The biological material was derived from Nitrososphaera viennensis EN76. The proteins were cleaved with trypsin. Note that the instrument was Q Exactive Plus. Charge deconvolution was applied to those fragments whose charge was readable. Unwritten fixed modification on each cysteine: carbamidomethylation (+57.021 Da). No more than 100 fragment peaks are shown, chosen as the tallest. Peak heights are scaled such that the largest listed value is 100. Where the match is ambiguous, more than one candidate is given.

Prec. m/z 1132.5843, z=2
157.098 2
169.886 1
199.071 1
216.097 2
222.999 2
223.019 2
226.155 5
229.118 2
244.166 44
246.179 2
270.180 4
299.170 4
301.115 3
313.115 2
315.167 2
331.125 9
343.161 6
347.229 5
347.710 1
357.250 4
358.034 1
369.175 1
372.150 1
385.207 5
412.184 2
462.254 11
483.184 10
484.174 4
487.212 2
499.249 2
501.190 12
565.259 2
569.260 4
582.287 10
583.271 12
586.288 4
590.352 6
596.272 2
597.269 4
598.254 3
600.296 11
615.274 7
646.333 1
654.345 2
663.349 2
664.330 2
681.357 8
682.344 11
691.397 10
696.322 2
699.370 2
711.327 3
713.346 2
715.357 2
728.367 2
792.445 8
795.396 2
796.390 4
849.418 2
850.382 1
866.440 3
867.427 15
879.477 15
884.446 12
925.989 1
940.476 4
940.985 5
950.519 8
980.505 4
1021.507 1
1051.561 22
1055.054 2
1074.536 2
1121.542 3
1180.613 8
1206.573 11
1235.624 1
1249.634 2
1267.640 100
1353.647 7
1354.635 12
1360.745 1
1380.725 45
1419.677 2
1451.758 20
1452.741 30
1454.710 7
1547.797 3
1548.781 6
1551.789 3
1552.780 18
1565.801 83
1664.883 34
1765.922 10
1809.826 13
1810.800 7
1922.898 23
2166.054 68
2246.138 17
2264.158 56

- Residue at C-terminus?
  Lysine, K.

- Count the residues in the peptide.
  Residues: 22.

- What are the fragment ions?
  246.179 -> y2, 347.229 -> y3, 462.254 -> y4, 590.352 -> y5, 691.397 -> y6, 792.445 -> y7, 879.477 -> y8, 950.519 -> y9, 1051.561 -> y10, 1180.613 -> y11, 1267.640 -> y12, 1380.725 -> y13, 1451.758 -> y14, 1565.801 -> y15, 1664.883 -> y16, 1765.922 -> y17, 940.476 -> y18 2+, 157.098 -> b2, 270.180 -> b3, 385.207 -> b4, 499.249 -> b5, 600.296 -> b6, 699.370 -> b7, 884.446 -> b9, 1249.634 -> y12-H2O, 1547.797 -> y15-H2O, 1548.781 -> y15-NH3, 582.287 -> b6-H2O, 583.271 -> b6-NH3, 681.357 -> b7-H2O, 682.344 -> b7-NH3, 795.396 -> b8-H2O, 796.390 -> b8-NH3, 866.440 -> b9-H2O, 867.427 -> b9-NH3, 980.505 -> b10-NH3, 1454.710 -> b15-H2O, 2264.158 -> parent, 216.097 -> int(NT), 229.118 -> int(ID), 299.170 -> int(NAI), 313.115 -> int(DNT-H2O), 315.167 -> int(NTV), 331.125 -> int(DNT), 343.161 -> int(IDN), 940.985 -> y18 2+ 13C

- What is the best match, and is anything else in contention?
  GVIDNTVNAISETASTTKDTVK
Confidence in the match: confident

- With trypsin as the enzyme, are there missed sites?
  1, C-terminal to K18.

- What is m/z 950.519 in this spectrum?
  m/z: 950.519 | Ion: y9 | Description: the last 9 residues (ASTTKDTVK), charge 1+

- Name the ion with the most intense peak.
  The peak at m/z 1267.640 is y12: the last 12 residues (SETASTTKDTVK), charge 1+.

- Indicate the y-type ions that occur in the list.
  y2, y3, y4, y5, y6, y7, y8, y9, y10, y11, y12, y13, y14, y15, y16, y17 and y18.